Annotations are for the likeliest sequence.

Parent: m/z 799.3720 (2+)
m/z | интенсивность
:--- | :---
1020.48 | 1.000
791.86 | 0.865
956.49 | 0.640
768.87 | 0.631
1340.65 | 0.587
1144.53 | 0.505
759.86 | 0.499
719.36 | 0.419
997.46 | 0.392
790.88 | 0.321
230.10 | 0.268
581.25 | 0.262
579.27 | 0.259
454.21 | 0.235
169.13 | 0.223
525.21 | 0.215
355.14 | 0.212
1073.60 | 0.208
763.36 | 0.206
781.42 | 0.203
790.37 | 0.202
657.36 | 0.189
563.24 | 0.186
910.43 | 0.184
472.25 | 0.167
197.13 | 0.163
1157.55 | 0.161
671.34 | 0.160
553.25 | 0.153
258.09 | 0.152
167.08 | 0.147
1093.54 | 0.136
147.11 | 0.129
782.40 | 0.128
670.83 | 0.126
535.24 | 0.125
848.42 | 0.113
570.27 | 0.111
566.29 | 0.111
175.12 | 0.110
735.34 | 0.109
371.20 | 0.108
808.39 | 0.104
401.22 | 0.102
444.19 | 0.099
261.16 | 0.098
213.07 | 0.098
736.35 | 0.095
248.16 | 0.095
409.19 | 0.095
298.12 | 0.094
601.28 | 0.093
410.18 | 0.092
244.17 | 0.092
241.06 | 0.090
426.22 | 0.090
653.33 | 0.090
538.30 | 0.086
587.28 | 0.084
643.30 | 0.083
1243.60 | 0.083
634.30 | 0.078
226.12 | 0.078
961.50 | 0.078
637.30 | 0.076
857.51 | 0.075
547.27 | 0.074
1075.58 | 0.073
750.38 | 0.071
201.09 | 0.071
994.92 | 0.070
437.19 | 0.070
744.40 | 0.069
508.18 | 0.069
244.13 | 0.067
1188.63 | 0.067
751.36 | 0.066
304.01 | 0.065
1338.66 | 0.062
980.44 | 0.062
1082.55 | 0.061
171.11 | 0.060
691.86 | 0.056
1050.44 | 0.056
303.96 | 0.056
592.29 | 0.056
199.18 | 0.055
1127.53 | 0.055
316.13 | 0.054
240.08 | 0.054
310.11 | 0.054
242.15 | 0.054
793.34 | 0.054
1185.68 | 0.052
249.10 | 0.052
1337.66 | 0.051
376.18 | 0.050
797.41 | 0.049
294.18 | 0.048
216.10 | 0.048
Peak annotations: {"147.11": "y(1)", "248.16": "y(2)", "592.29": "y(5)", "763.36": "y(7)", "910.43": "y(8)", "997.46": "y(9)", "1144.53": "y(10)", "1243.60": "y(11)", "1340.65": "y(12)", "670.83": "y(12) 2+", "719.36": "y(13) 2+", "258.09": "b(2)", "355.14": "b(3)", "454.21": "b(4)", "601.28": "b(5)", "980.44": "y(9)-NH3", "240.08": "b(2)-H2O", "230.10": "a(2)", "426.22": "a(4)", "790.37": "precursor-H2O 2+", "294.18": "internal PPV", "671.34": "y(12) 2+ isotope", "790.88": "precursor-H2O 2+ isotope"}
Top hit: C(+57.02)PPVFSFGNSEQTK
How sure: 0.99
Elemental formula: C70H104N18O23S
Precursor error: +3.3 ppm
Intensity explained: 30%
Cleavages seen: 10 of 13
Organism: Bos taurus
Observed mass: 1596.729 Da

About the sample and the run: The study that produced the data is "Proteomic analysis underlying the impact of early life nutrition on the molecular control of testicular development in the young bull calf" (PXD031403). The material is from Bos taurus. The protease here was trypsin. Note that the data were acquired on Q Exactive with HCD fragmentation.